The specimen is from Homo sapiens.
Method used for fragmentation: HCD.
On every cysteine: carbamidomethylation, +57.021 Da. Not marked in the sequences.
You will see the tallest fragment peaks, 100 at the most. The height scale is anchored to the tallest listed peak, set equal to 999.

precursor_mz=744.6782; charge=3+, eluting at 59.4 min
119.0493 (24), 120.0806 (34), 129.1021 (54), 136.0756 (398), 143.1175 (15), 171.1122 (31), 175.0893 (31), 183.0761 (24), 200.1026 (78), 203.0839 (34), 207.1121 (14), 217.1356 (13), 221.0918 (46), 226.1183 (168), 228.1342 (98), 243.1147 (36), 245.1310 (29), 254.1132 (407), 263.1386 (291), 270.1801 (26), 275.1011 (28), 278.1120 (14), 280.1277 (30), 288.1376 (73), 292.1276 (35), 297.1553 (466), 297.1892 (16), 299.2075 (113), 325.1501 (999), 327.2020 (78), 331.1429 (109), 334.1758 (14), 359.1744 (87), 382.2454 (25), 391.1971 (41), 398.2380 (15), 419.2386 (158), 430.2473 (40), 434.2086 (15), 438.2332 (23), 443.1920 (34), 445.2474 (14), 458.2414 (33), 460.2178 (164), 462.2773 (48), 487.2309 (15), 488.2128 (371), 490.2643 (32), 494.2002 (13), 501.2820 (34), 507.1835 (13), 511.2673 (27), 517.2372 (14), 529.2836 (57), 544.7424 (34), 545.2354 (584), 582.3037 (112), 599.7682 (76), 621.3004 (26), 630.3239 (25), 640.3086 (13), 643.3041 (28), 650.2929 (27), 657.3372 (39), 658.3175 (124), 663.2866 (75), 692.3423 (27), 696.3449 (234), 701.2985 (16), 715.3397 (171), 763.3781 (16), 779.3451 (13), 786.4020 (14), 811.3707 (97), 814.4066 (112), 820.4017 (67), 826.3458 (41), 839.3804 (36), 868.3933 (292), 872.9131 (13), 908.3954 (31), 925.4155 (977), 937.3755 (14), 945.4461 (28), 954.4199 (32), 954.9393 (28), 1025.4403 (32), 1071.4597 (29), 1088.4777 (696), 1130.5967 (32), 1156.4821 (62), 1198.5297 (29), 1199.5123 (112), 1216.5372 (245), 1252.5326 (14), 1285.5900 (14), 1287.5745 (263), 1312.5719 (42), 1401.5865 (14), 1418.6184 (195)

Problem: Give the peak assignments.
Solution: b4 325.1501, y8 925.4155, y9 1088.4777, b6 545.2354, a4 297.1553, b3 254.1132, Y immonium 136.0756, b5 488.2128, y7 868.3933, y2 263.1386, y11 1287.5745, y10 1216.5372, y5 696.3449, y12 1418.6184, b8 715.3397, a3 226.1183, a5 460.2178, y3 419.2386, b7 658.3175, y4 582.3037, y10-NH3 1199.5123, b9 814.4066, int MAQ 331.1429, int GLG 228.1342, y6 811.3707, int GVMA 359.1744, int GLGV 327.2020, int AQ 200.1026, y10-H2O++ 599.7682, int GVM 288.1376, int YG 221.0918, int YGLG 391.1971, int QY 292.1276, y9++ 544.7424, int MA 203.0839, F immonium 120.0806, int MA-CO 175.0893, y8-NH3 908.3954, int GL 171.1122, y10-H2O 1198.5297, y9-NH3 1071.4597, b10 945.4461, int LGV 270.1801, a7 630.3239, b2 183.0761, y12-NH3++ 701.2985, int GL-CO 143.1175, y12-NH3 1401.5865, a6 517.2372, int NY 278.1120, int YGL 334.1758, y14-NH3++ 779.3451, b7-H2O 640.3086, y16++ 872.9131

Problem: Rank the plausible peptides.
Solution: [-17.0265]-QAAAYGLGVMAQYGGDNYRPF
Certainty: 99%

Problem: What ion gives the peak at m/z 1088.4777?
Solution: The peak at m/z 1088.4777 is assigned to y9, which represents the last 9 residues (YGGDNYRPF), charge 1+.

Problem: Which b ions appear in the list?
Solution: b2, b3, b4, b5, b6, b7, b8, b9 and b10.

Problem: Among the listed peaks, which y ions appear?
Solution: y2, y3, y4, y5, y6, y7, y8, y9, y10, y11, y12 and y16.

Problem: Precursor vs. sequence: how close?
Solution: The m/z calculates to 744.6775, so the error is +1.0 ppm.